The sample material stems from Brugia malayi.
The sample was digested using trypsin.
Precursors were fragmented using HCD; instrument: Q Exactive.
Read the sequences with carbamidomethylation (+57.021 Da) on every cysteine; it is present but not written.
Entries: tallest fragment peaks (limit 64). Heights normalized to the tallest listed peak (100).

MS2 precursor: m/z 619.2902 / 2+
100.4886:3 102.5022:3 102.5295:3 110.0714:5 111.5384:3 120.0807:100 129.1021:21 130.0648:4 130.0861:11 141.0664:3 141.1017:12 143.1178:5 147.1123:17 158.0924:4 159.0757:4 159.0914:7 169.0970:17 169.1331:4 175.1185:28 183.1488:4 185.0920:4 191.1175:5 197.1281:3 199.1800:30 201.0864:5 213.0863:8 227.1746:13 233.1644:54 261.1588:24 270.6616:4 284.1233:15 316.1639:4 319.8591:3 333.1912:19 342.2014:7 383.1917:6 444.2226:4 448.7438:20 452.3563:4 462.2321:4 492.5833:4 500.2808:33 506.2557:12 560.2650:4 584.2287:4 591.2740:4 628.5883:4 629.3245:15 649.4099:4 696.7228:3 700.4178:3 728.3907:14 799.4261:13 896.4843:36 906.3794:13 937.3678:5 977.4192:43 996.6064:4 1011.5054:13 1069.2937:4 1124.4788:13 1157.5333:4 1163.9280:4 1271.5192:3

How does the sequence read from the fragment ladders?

The precursor m/z of 619.2902 at charge 2+ translates to a neutral mass of 1236.566 Da.

y-ion series, C-terminus onward, starting at 19.018 (water plus a proton):
y1 147.1123: +128.0945 = K
y2 333.1912: +186.0789 = W
y3 462.2321: +129.0409 = E
y4 591.2740: +129.0419 = E
y? 906.3794: +315.1054 = a gap, perhaps E + W
y? 977.4192: +71.0398 = A
y? 1124.4788: +147.0596 = F
Step from the last y ion to MH+: 113.09 = L/I

From these steps alone: LFA(315.1054 Da)EEWK. Any L could be I.

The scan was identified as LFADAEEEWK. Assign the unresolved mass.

Gap 315.1054 -> DAE (315.107)
Calculated mass 1236.566 Da; observed 1236.566 Da.

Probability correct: 99%
Annotation:
ion	m/z
y1 +K	147.1123
y2 +W	333.1912
y3 +E	462.2321
y4 +E	591.2740
y7 +DAE	906.3794
y8 +A	977.4192
y9 +F	1124.4788
b2 +LF	261.1588
y1-18	129.1021
y1-17	130.0861
y2-17	316.1639
y3-18	444.2226
a2	233.1644
internal-AE	201.0864
F immonium	120.0807
W immonium	159.0914